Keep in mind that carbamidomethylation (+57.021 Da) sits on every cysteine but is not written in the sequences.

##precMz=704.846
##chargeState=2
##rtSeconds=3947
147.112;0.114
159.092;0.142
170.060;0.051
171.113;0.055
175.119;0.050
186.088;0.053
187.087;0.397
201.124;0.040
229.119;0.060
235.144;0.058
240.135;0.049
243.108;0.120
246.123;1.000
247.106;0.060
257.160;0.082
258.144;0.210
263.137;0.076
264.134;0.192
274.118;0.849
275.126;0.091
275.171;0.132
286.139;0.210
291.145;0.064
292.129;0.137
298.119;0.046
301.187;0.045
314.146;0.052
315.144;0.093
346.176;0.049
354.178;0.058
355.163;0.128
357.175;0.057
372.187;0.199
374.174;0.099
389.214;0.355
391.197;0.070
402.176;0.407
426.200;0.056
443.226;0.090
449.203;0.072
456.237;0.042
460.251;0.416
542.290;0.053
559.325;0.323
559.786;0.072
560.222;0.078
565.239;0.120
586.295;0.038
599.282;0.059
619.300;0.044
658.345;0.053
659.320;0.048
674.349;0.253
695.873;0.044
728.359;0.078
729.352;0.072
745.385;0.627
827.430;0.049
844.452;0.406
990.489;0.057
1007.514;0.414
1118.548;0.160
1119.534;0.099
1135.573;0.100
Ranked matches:
1) SWQYVADVANQK - 99%
Chemical formula: C63H93N17O20 | Monoisotopic mass: 1407.6783 Da | Explained intensity: 80% | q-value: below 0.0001 | Order taken from the database: S1-W2
Labelled peaks: 246.123 (a2) | 274.118 (b2) | 745.385 (y7) | 460.251 (y4) | 1007.514 (y9) | 402.176 (b3) | 844.452 (y8) | 389.214 (y3) | 559.325 (y5) | 674.349 (y6) | 258.144 (y2-NH3) | 286.139 (int VAD) | 372.187 (y3-NH3) | 264.134 (int QY-CO) | 1118.548 (y10-NH3) | 159.092 (immonium W) | 292.129 (int QY) | 275.171 (y2) | 565.239 (b4) | 243.108 (int NQ) | 147.112 (y1) | 1135.573 (y10) | 315.144 (int WQ) | 443.226 (y4-NH3) | 257.160 (y2-H2O) | 728.359 (y7-NH3) | 263.137 (int YV) | 449.203 (int YVAD) | 391.197 (int QYV) | 235.144 (int YV-CO) | 990.489 (y9-NH3) | 357.175 (int ADVA) | 171.113 (int VA) | 542.290 (y5-NH3) | 186.088 (int AN) | 314.146 (int ANQ) | 827.430 (y8-NH3)

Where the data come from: The sample originates from Cupriavidus metallidurans CH34. Ultrasonication, ultracentrifugation into soluble and membrane fractions, SP3 digestion with trypsin/Lys-C, C18 cleanup; 180 min nanoLC gradient, Orbitrap Exploris 480 with FAIMS, label-free. The sample: medium: Tris-buffered mineral salt medium with sodium gluconate. Digestion protease: trypsin. Peptides were fragmented with HCD and the spectra were recorded on Orbitrap Exploris 480.